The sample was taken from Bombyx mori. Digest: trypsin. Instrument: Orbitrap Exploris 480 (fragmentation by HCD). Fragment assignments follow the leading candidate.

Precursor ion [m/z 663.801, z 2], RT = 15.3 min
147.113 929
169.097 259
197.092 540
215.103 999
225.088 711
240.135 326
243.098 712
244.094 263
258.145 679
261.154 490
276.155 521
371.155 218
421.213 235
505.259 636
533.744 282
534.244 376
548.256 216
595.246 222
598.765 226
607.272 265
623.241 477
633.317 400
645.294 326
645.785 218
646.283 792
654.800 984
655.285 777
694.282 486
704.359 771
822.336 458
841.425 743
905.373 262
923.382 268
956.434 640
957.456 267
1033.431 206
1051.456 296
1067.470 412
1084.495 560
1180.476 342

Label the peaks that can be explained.
147.113 -> y1 +K | 276.155 -> y2 +E | 505.259 -> y4 +TQ | 633.317 -> y5 +Q | 704.359 -> y6 +A | 841.425 -> y7 +H | 421.213 -> y7²⁺ | 956.434 -> y8 +D | 1084.495 -> y9 +Q | 607.272 -> y10²⁺ +E | 243.098 -> b2 +[Acetyl]-AE | 371.155 -> b3 +Q | 623.241 -> b5 +DH | 694.282 -> b6 +A | 822.336 -> b7 +Q | 923.382 -> b8 +T | 1051.456 -> b9 +Q | 1180.476 -> b10 +E | 258.145 -> y2-H2O | 1067.470 -> y9-NH3 | 533.744 -> y9-H2O²⁺ | 534.244 -> y9-NH3²⁺ | 598.765 -> y10-NH3²⁺ | 225.088 -> b2-H2O | 905.373 -> b8-H2O | 1033.431 -> b9-H2O | 215.103 -> a2 | 595.246 -> a5 | 654.800 -> precursor-H2O²⁺ | 655.285 -> precursor-NH3²⁺ | 244.094 -> int(QD)

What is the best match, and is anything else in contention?
[Acetyl]-AEQDHAQTQEK
How sure: 0.85

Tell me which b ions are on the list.
b2, b3, b5, b6, b7, b8, b9 and b10.

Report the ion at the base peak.
What appears at m/z 215.103 is a2, namely the first 2 residues (AE), charge 1+, minus CO.

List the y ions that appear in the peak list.
y1, y2, y4, y5, y6, y7, y8, y9 and y10.